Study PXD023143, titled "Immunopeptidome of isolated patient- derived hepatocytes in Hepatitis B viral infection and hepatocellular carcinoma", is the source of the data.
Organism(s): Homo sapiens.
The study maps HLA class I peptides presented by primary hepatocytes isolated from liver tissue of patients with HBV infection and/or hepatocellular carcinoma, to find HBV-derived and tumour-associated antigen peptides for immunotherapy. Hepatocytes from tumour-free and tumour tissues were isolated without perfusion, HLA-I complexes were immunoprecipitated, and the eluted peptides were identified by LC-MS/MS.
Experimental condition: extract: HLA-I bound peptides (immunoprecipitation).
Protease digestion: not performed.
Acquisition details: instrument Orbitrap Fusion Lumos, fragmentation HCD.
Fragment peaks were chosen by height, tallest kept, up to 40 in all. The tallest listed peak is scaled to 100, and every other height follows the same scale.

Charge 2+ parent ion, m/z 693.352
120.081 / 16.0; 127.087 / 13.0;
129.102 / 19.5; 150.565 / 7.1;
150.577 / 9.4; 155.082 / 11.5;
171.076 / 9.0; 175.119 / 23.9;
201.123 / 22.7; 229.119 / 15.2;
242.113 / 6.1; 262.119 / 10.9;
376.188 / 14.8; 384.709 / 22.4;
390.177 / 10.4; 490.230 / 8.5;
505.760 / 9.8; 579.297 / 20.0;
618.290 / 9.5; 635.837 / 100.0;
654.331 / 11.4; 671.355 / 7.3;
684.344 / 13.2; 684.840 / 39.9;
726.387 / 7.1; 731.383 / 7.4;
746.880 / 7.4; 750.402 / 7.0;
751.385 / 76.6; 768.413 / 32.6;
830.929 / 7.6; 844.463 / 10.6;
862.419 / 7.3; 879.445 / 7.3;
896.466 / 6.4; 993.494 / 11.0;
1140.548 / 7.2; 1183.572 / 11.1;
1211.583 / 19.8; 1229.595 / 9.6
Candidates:
1. DIFNQPPNRER (0.99)
Chemical formula: C59H92N20O19
Theoretical neutral mass: 1384.6848 Da
Share of listed intensity explained: 78%
Backbone bonds with an ion: 7 of 10
Observed mass: 1384.689 Da
Interpreted peaks:
635.837,y10++
751.385,y6-NH3+
684.840,precursor-NH3++
768.413,y6+
175.119,y1+
201.123,a2+
384.709,y6++
579.297,y9++
1211.583,b10+
120.081,imm F
229.119,b2+
376.188,b3+
684.344,precursor-H2O++
654.331,y5-NH3+
993.494,y8-NH3+
262.119,internal FN
390.177,internal FNQ
505.760,y8++
618.290,b5+
490.230,b4+
671.355,y5+
879.445,y7-NH3+
1140.548,y9-NH3+
750.402,y6-H2O+
896.466,y7+